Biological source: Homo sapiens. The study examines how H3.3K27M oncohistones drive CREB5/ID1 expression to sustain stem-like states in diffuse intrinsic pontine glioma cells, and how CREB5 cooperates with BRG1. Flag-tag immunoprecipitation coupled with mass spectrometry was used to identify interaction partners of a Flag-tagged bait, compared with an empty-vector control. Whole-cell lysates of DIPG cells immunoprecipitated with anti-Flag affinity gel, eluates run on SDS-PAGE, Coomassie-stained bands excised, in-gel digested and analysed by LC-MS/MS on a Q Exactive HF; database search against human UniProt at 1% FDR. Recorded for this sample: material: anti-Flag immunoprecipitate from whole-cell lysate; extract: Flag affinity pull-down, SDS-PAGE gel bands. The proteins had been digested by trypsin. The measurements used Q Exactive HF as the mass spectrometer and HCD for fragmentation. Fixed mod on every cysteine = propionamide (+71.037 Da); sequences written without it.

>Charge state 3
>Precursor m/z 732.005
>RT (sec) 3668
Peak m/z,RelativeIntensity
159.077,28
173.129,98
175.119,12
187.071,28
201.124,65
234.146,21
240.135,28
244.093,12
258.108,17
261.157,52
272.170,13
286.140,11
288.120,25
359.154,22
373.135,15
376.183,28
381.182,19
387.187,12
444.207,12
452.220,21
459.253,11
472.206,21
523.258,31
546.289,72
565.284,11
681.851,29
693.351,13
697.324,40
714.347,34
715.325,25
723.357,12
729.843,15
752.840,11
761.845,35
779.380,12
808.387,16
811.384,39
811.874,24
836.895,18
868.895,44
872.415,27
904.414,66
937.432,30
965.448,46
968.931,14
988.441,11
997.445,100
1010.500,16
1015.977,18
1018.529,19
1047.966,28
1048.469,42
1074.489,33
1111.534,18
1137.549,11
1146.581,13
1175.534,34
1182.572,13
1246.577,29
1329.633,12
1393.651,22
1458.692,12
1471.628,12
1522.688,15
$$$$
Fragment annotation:
y2 +SK 234.146
y3 +M[+15.9949] 381.182
y4 +A 452.220
y5 +A 523.258
y7 +AV 693.351
y8 +D 808.387
y9 +E 937.432
y10 +H 1074.489
y11 +T 1175.534
y12 +A 1246.577
y13 +F 1393.651
y13 2+ 697.324
y14 +E 1522.688
y14 2+ 761.845
y15 2+ +V 811.384
y16 2+ +D 868.895
y17 2+ +A 904.414
y18 2+ +E 968.931
y19 2+ +G 997.445
y20 2+ +T 1047.966
b2 +VT 201.124
b4 +GE 387.187
y5-CH4SO 459.253
y11-CH4SO 1111.534
y12-CH4SO 1182.572
y14-CH4SO 1458.692
y14-CH4SO 2+ 729.843
y14-H2O 2+ 752.840
y15-CH4SO 2+ 779.380
y16-CH4SO 2+ 836.895
y17-CH4SO 2+ 872.415
y19-CH4SO 2+ 965.448
y19-H2O 2+ 988.441
y20-CH4SO 2+ 1015.977
b3-H2O 240.135
a2 173.129
int. TG 159.077
int. GE 187.071
int. GEA 258.108
int. ADV 286.140
int. TGE 288.120
int. TGEA 359.154
int. GEAD 373.135
y20 2+ M+1 1048.469
Best hit: VTGEADVEFATHEDAVAAM[+15.9949]SK, 99%
Theoretical neutral mass: 2192.9896 Da
Source protein: Heterogeneous nuclear ribonucleoprotein H (HNRNPH1, P31943)
Residues: 327-347
Species: Homo sapiens
Observed mass: 2192.993 Da
Residues the ladder does not order: A15-V16, S20-K21